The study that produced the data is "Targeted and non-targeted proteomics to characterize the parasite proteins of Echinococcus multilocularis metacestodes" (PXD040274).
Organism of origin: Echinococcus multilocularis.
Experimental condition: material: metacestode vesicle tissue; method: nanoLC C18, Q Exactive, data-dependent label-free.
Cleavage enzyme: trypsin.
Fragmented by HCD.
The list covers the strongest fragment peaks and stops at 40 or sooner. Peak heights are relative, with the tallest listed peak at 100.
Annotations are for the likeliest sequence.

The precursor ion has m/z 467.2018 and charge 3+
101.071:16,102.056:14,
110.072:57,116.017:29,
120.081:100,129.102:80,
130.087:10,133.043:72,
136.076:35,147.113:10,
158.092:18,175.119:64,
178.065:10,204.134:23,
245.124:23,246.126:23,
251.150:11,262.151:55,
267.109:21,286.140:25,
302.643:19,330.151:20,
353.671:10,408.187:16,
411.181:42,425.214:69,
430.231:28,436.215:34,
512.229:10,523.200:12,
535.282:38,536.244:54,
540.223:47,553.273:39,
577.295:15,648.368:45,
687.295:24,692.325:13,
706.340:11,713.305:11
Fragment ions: 120.081 F immonium, 133.043 a1, 425.214 y3, 175.119 y1, 110.072 H immonium, 262.151 y2, 536.244 y4-17, 540.223 b4, 411.181 b3, 553.273 y4, 136.076 Y immonium, 687.295 b5, 246.126 a2, 245.124 y2-17, 267.109 int(HE), 158.092 y1-17, 101.071 Q immonium, 408.187 y3-17, 102.056 E immonium, 713.305 y5, 251.150 int(LH), 512.229 a4
Hits: {"C(+57.02)LHEFC(+57.02)QYSR": "99%"}
PTMs: carbamidomethylation on C1 and carbamidomethylation on C6; Chemical formula: C59H86N18O18S2; Precursor mass error: +1.9 ppm; Explained intensity: 65%; Bond coverage: 7 of 9; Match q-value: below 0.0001; From protein: Glycogen [starch] synthase (EmuJ_001029800, A0A068YCT3); Position in protein: 583-592; Protein's organism: Echinococcus multilocularis